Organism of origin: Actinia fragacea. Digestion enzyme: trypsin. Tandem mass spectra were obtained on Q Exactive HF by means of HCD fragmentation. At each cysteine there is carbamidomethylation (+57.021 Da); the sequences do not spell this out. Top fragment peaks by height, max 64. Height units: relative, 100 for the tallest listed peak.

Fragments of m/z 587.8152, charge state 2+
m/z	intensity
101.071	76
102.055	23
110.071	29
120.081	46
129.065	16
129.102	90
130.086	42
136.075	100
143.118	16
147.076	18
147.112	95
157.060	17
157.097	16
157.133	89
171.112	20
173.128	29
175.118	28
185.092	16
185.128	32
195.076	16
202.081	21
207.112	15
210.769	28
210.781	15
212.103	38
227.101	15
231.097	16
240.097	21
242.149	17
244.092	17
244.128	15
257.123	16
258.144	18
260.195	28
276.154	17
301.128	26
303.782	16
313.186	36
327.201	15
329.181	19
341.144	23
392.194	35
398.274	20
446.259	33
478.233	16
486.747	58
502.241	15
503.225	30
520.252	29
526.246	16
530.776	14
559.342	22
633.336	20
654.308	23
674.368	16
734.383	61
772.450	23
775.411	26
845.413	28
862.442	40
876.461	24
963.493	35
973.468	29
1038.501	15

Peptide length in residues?
10 residues long.

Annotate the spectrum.
147.112 → y1 +K
392.194 → y3 +NM
520.252 → y4 +Q
633.336 → y5 +I
734.383 → y6 +T
862.442 → y7 +Q
185.128 → b2 +AL
313.186 → b3 +Q
129.102 → y1-H2O
130.086 → y1-NH3
502.241 → y4-H2O
503.225 → y4-NH3
845.413 → y7-NH3
973.468 → y8-NH3
486.747 → y8-H2O²⁺
157.133 → a2
101.071 → imm(Q)

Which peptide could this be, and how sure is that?
ALQQTIQNMK
Conf.: 0.99
Another precursor seems to contribute: NPSTTDLGLEK (2+, m/z 587.80): b2 212.103, y2 276.154, y4 446.259, y5 559.342, y6 674.368, y7 775.411, y8 876.461, y9 963.493